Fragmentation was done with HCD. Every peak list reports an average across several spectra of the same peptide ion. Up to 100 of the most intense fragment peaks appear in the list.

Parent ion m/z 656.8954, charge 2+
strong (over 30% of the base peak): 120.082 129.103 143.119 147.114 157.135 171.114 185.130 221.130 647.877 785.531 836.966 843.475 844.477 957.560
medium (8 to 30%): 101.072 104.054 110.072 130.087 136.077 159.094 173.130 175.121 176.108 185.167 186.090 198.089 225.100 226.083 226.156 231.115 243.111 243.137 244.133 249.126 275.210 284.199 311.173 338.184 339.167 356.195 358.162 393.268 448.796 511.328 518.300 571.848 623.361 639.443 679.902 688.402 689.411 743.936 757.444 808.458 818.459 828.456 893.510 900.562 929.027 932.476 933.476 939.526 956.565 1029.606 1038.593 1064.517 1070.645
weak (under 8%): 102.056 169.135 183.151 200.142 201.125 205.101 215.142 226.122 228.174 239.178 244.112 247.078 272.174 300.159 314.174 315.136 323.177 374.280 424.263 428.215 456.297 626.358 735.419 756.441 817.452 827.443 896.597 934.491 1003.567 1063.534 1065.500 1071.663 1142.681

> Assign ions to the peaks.
* 147.114 = y1
* 275.210 = y2
* 374.280 = y3
* 785.531 = y7
* 393.268 = y7²⁺
* 900.562 = y8
* 1029.606 = y9
* 1142.681 = y10
* 571.848 = y10²⁺
* 171.114 = b2
* 284.199 = b3
* 939.526 = b9
* 1038.593 = b10
* 129.103 = y1-H2O
* 130.087 = y1-NH3
* 143.119 = a2
* 358.162 = int LED
* 428.215 = int DPKS
* 511.328 = int PKSVV
* 102.056 = imm(E)

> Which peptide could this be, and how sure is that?
* GLLEDPKSVVKK (99%)

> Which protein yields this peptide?
Tryptophan--tRNA ligase (trpS, P00954), residues 208 to 219.

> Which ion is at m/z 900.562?
m/z 900.562 is identified as y8, representing the last 8 residues (DPKSVVKK), charge 1+.

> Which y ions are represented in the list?
y1, y2, y3, y7, y8, y9 and y10.

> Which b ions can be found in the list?
b2, b3, b9 and b10.